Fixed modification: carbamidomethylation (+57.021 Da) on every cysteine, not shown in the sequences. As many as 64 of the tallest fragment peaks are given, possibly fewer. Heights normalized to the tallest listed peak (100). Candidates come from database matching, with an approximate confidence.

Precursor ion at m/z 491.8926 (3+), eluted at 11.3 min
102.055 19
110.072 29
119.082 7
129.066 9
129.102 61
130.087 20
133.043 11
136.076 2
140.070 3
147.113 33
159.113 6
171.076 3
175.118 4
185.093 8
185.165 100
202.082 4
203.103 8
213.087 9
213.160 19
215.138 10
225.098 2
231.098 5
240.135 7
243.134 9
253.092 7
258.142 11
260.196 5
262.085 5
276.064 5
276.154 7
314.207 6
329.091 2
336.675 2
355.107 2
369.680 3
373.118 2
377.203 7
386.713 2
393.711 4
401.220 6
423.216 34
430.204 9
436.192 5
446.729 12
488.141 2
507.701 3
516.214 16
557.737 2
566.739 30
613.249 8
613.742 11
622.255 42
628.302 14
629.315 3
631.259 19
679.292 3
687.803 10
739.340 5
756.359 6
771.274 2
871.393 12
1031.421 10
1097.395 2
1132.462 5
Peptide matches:
#1 VIETCDQHNTEK | 99%
Modified residues: only the fixed ones
Calculated monoisotopic mass: 1472.6566 Da
Mass error: -0.4 ppm
Matched intensity: 76%
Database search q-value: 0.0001
Protein match: Uncharacterized protein (GL50803_0023897, D3KHH9)
Location: 492-503
Taxon: Giardia intestinalis
Measured neutral mass: 1472.656 Da
Stretches of unproven order: H8-N9
Peak labels: a2 (185.17), y1-18 (129.10), y10-18^2 (622.26), y1 (147.11), y9^2 (566.74), H immonium (110.07), y1-17 (130.09), E immonium (102.06), y10^2 (631.26), b2 (213.16), y8^2 (516.21), y5 (628.30), y7 (871.39), y2-18 (258.14), C(cam) immonium (133.04), internal IE-28 (215.14), y11^2 (687.80), y8 (1031.42), internal ET-18 (213.09), internal IE (243.13), internal ET-28 (203.10), y3 (377.20), y2 (276.15), a3 (314.21), y6 (756.36), internal ET (231.10), y9 (1132.46), y7^2 (436.19), internal CD (276.06), internal TC (262.09), y6-17 (739.34), y8-17^2 (507.70), y11-17^2 (679.29), y6-18^2 (369.68), y9-18^2 (557.74)

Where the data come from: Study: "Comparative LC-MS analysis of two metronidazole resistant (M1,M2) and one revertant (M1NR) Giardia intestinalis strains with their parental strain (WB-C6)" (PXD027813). Source species: Giardia lamblia ATCC 50803. Recorded for this sample: material: trophozoite cells; medium: TYI-S-33; strain: WB-C6; genotype: parental, metronidazole sensitive. Digested with trypsin. Peptides were fragmented with HCD and the spectra were recorded on Q Exactive Plus.